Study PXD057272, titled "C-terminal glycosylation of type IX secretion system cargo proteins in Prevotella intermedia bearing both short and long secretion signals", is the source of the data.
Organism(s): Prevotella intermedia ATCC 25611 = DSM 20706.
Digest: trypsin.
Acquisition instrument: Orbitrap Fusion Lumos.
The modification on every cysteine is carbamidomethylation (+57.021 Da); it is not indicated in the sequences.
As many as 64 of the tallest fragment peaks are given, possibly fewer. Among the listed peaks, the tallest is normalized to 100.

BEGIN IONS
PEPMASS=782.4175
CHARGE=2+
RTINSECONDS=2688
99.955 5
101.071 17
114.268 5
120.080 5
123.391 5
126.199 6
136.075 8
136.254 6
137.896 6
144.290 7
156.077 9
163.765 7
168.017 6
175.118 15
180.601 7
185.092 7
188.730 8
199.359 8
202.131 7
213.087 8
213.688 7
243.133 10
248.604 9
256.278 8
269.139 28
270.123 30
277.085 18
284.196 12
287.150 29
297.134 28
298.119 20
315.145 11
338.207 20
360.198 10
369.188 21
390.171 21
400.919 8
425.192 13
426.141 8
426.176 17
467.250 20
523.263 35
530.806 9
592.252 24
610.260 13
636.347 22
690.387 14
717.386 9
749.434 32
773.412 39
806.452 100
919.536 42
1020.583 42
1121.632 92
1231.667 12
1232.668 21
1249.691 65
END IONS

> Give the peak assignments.
101.071 -> a1, 136.075 -> imm. Y, 175.118 -> y1, 284.196 -> int(IGL), 287.150 -> a2, 297.134 -> b2-H2O, 298.119 -> b2-NH3, 315.145 -> b2, 360.198 -> y3, 425.192 -> b3-H2O, 426.176 -> b3-NH3, 523.263 -> y4, 636.347 -> y5, 749.434 -> y6, 773.412 -> p-H2O^2, 806.452 -> y7, 919.536 -> y8, 1020.583 -> y9, 1121.632 -> y10, 1232.668 -> y11-NH3, 1249.691 -> y11

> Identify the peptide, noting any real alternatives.
- QWQTTIGLIYQGR, probability 99%

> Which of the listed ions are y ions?
y1, y3, y4, y5, y6, y7, y8, y9, y10 and y11.

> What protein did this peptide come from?
Cell envelope biogenesis protein OmpA (CTM62_09110, A0A2D3L8F9), residues 883 to 895; the same sequence is also encoded elsewhere (other genes: 12).